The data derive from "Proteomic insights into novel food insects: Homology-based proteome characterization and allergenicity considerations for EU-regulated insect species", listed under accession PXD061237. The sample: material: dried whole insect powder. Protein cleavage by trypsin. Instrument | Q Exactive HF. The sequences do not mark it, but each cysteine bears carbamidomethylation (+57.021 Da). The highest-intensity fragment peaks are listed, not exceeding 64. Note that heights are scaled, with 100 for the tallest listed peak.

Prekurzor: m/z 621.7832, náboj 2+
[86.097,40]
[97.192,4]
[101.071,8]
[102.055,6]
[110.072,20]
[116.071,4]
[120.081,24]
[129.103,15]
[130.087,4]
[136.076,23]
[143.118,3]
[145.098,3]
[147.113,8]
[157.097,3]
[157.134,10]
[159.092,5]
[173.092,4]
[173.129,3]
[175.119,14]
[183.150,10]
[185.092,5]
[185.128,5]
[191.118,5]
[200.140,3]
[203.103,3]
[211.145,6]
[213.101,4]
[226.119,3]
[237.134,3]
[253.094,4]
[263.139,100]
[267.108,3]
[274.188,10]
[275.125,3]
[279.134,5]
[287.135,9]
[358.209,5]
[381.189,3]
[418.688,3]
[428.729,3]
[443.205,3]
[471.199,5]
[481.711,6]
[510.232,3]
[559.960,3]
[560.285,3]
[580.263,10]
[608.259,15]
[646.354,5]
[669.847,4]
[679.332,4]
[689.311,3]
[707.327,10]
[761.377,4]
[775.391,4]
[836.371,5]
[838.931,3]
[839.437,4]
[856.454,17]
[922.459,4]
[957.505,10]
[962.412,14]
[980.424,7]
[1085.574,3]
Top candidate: FADHHVEGSPF - confident
Chemical formula: C57H75N15O17
Precursor error: +4.3 ppm
Intensity explained: 47%
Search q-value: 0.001
Measured neutral mass: 1241.552 Da
Residues whose order the peaks leave open: F1-H4, G8-S9, P10-F11
Annotated peaks:
[86.097,40] [unknown]
[97.192,4] [unknown]
[101.071,8] [unknown]
[102.055,6] [imm(E)]
[110.072,20] [imm(H)]
[116.071,4] [unknown]
[120.081,24] [imm(F)]
[129.103,15] [unknown]
[130.087,4] [unknown]
[136.076,23] [unknown]
[143.118,3] [unknown]
[145.098,3] [unknown]
[147.113,8] [unknown]
[157.097,3] [int(SP-CO)]
[157.134,10] [unknown]
[159.092,5] [unknown]
[173.092,4] [unknown]
[173.129,3] [unknown]
[175.119,14] [unknown]
[183.150,10] [unknown]
[185.092,5] [int(SP)]
[185.128,5] [unknown]
[191.118,5] [a2]
[200.140,3] [unknown]
[203.103,3] [unknown]
[211.145,6] [unknown]
[213.101,4] [unknown]
[226.119,3] [unknown]
[237.134,3] [int(HV)]
[253.094,4] [int(DH)]
[263.139,100] [y2]
[267.108,3] [unknown]
[274.188,10] [unknown]
[275.125,3] [int(HH)]
[279.134,5] [unknown]
[287.135,9] [unknown]
[358.209,5] [unknown]
[381.189,3] [unknown]
[418.688,3] [b7++]
[428.729,3] [unknown]
[443.205,3] [a4]
[471.199,5] [b4]
[481.711,6] [b9-H2O++]
[510.232,3] [unknown]
[559.960,3] [unknown]
[560.285,3] [unknown]
[580.263,10] [a5]
[608.259,15] [b5]
[646.354,5] [unknown]
[669.847,4] [unknown]
[679.332,4] [a6]
[689.311,3] [b6-H2O]
[707.327,10] [b6]
[761.377,4] [unknown]
[775.391,4] [unknown]
[836.371,5] [b7]
[838.931,3] [unknown]
[839.437,4] [unknown]
[856.454,17] [unknown]
[922.459,4] [unknown]
[957.505,10] [unknown]
[962.412,14] [b9-H2O]
[980.424,7] [b9]
[1085.574,3] [unknown]